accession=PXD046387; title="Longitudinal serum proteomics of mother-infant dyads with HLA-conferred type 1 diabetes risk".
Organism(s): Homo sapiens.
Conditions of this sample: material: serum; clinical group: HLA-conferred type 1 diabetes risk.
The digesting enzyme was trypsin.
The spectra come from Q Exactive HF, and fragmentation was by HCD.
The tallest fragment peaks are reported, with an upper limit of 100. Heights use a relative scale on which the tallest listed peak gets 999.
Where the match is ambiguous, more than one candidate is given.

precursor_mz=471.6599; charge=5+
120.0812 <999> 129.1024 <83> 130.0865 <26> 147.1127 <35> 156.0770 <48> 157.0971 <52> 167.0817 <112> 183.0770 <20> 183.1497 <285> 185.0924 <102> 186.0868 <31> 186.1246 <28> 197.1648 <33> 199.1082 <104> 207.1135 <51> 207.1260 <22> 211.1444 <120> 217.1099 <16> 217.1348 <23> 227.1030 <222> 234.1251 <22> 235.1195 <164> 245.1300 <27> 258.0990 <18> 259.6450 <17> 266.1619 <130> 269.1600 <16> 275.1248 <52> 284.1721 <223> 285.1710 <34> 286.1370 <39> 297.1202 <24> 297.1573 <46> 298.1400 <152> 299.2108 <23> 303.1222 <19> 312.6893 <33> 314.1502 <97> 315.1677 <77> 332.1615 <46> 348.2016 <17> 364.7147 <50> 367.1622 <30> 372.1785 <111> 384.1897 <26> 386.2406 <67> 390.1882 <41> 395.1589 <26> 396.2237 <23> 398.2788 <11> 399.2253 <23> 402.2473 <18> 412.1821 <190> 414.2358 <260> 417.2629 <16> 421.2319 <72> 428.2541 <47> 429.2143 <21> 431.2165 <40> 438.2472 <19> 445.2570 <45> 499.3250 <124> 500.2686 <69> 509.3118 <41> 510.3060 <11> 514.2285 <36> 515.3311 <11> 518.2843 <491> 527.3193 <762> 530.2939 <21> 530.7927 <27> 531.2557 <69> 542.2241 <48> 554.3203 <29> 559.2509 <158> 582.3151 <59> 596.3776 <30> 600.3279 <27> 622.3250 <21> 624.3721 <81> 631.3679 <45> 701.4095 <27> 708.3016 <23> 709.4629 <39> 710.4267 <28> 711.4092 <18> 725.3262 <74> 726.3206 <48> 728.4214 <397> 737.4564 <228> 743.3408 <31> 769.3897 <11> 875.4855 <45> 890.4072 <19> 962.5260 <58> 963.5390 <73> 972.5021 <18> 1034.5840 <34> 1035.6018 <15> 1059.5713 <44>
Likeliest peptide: KGEVLPLPEANFPSFPLPHHK
Estimated confidence: near certain, 99%
Calculated monoisotopic mass: 2353.2583 Da | Precursor error: +2.0 ppm | Explained intensity: 84% | Protein: Histidine-rich glycoprotein (HRG, P04196) | Location: 466-486
Identified fragments:
immonium F 120.0812
y1-H2O 129.1024
y1-NH3 130.0865
y1 147.1127
internal-PS-CO 157.0971
internal-PS-H2O 167.0817
internal-LP-CO 183.1497
internal-PS 185.0924
internal-AN 186.0868
b2 186.1246
b4-NH3(2+) 199.1082
internal-PH-CO 207.1260
internal-LP 211.1444
internal-FP-CO 217.1348
internal-PE 227.1030
internal-PH 235.1195
internal-FP 245.1300
y4(2+) 259.6450
y2-H2O 266.1619
internal-HH 275.1248
y2 284.1721
b3-H2O 297.1573
b3-NH3 298.1400
b6(2+) 312.6893
internal-FPS-H2O 314.1502
b3 315.1677
internal-FPS 332.1615
internal-LPH 348.2016
y6(2+) 364.7147
internal-PHH 372.1785
a4 386.2406
b4-H2O 396.2237
internal-GEVL 399.2253
internal-PEAN 412.1821
b4 414.2358
y3 421.2319
internal-PSFP 429.2143
y7(2+) 438.2472
internal-PLPH 445.2570
a5 499.3250
b5-H2O 509.3118
y4 518.2843
b5 527.3193
y9(2+) 530.2939
y9(2+) isotope 530.7927
internal-PEANF 559.2509
internal-PLPHH 582.3151
a6 596.3776
b6 624.3721
y5 631.3679
a7 709.4629
y6 728.4214
b7 737.4564
y7 875.4855
y8 962.5260
b10 1034.5840
y9 1059.5713